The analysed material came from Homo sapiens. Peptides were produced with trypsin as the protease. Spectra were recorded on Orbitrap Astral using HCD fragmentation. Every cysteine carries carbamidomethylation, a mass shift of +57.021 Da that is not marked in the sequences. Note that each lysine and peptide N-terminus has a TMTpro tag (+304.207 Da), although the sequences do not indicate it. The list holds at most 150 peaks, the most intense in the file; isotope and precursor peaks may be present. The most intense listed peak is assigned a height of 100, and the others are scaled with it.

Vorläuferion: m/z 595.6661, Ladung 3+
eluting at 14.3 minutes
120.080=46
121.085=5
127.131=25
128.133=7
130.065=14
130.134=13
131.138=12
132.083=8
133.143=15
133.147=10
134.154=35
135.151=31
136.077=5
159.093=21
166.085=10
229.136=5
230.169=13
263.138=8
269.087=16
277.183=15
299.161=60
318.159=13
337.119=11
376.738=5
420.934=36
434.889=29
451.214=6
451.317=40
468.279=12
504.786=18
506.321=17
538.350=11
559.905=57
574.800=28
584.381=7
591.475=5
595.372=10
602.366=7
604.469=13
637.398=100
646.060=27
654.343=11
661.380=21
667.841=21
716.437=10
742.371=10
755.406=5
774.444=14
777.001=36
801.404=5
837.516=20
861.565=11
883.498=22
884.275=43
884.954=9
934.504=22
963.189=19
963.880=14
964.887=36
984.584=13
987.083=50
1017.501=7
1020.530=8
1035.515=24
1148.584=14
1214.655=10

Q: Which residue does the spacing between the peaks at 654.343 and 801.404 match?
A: That is a gap of 147.061, so it matches phenylalanine (F) (residue mass 147.068).

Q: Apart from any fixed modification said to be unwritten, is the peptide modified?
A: No, none.

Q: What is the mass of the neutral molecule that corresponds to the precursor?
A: 1783.976 Da. Working: subtract the proton mass 1.00728 from the m/z, then multiply by 3.

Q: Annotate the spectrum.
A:
451.317: y1
637.398: y2
837.516: y4
984.584: y5
468.279: b1
654.343: b3
801.404: b4
1035.515: b6
1148.584: b7
1017.501: b6-H2O
120.080: imm(F)
136.077: imm(Y)
159.093: imm(W)
127.131: reporter ion
128.133: reporter ion
130.134: reporter ion
131.138: reporter ion
133.143: reporter ion
133.147: reporter ion
134.154: reporter ion
135.151: reporter ion
121.085: imm(F) isotope

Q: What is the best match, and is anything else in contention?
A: YEGFFSLWK
ID confidence: confident, 99%

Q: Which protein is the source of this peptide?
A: Mitochondrial 2-oxoglutarate/malate carrier protein (SLC25A11, Q02978), residues 272 to 280.

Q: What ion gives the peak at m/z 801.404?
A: It is b4 at m/z 801.404: the first 4 residues (YEGF), charge 1+.

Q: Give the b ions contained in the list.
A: b1, b3, b4, b6 and b7.